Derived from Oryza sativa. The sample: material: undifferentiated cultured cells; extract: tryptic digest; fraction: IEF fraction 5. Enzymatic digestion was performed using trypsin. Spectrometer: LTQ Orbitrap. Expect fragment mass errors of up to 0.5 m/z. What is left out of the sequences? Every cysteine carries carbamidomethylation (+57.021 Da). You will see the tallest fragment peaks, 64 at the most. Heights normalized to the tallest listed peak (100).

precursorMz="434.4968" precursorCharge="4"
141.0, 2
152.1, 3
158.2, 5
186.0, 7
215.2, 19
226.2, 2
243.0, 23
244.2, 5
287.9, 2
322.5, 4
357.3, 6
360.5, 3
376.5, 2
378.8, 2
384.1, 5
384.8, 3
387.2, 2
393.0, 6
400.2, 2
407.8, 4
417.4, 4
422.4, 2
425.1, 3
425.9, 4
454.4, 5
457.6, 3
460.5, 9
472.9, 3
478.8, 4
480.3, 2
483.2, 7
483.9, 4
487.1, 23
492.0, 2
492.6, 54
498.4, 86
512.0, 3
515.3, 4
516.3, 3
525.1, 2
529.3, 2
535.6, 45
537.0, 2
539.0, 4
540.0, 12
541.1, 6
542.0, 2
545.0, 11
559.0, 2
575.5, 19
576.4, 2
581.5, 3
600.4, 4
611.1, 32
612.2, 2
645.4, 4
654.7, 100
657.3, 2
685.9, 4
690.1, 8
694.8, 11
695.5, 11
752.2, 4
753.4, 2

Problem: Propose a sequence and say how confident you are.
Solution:
1. LENASAALHDLSLRPK (prob. 99%)

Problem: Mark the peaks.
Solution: 215.2 is a2+; 243.0 is b2+; 460.5 is y13+++; 515.3 is b5+; 540.0 is y9++; 575.5 is y10++; 600.4 is y5+; 611.1 is y11++; 654.7 is y12++; 690.1 is y13++; 695.5 is y6-H2O+

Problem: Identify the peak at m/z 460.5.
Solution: Ion y13+++ is the peak at m/z 460.5: the last 13 residues (ASAALHDLSLRPK), charge 3+.

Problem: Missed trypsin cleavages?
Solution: Count: 0.